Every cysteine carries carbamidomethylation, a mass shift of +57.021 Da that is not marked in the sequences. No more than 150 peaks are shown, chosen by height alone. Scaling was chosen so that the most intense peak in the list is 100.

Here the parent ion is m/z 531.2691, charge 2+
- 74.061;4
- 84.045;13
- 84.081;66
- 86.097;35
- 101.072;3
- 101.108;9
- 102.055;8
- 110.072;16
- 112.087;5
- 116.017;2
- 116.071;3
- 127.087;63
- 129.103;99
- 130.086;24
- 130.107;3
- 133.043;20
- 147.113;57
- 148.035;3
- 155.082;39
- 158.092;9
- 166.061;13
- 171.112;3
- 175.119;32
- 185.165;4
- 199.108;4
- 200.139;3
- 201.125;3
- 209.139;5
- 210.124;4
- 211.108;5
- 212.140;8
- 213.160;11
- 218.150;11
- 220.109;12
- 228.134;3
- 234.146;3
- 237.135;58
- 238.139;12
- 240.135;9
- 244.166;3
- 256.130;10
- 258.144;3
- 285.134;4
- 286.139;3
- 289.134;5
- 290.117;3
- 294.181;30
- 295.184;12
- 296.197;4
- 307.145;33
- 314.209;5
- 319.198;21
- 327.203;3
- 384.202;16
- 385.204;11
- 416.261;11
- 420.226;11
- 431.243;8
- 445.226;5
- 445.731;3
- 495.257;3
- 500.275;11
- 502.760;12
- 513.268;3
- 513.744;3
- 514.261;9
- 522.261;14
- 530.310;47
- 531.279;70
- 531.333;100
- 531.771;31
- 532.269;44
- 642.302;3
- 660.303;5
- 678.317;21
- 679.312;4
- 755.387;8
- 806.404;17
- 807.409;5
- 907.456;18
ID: GPTKEELCK 99%
Modifications: only the fixed ones
Molecular formula: C44H76N12O16S
Monoisotopic mass: 1060.5223 Da
From protein: Protein Niban 2 (Niban2, Q8R1F1)
Protein positions: 459-467
Taxon: Mus musculus
Precursor neutral mass: 1060.524 Da
Order not fixed by the main ion series: none
Peak labels: {"147.113": "y1 +K", "307.145": "y2 +C", "420.226": "y3 +L", "678.317": "y5 +EE", "806.404": "y6 +K", "907.456": "y7 +T", "502.760": "y8++ +P", "155.082": "b2 +GP", "256.130": "b3 +T", "513.268": "b5 +KE", "642.302": "b6 +E", "755.387": "b7 +L", "129.103": "y1-H2O", "130.086": "y1-NH3", "289.134": "y2-H2O", "290.117": "y2-NH3", "660.303": "y5-H2O", "445.226": "y7-H2O++", "495.257": "b5-H2O", "127.087": "a2", "228.134": "a3", "522.261": "precursor-H2O++", "327.203": "PTK internal", "500.275": "KEEL internal", "74.061": "imm(T)", "84.045": "imm(E-H2O)", "84.081": "imm(K-NH3)", "86.097": "imm(L/I)", "101.108": "imm(K)", "102.055": "imm(E)", "133.043": "imm(C(cam))", "130.107": "y1-H2O iso1", "445.731": "y7-H2O++ iso1", "807.409": "y6 iso1"}

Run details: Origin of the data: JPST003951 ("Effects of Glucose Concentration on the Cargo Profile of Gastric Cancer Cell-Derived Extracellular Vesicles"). Taxon: Mus musculus. Conditions of this sample: strain: GAN-KP gastric cancer cells; material: extracellular vesicles from conditioned medium. Protease used: trypsin. Source instrument: Q Exactive.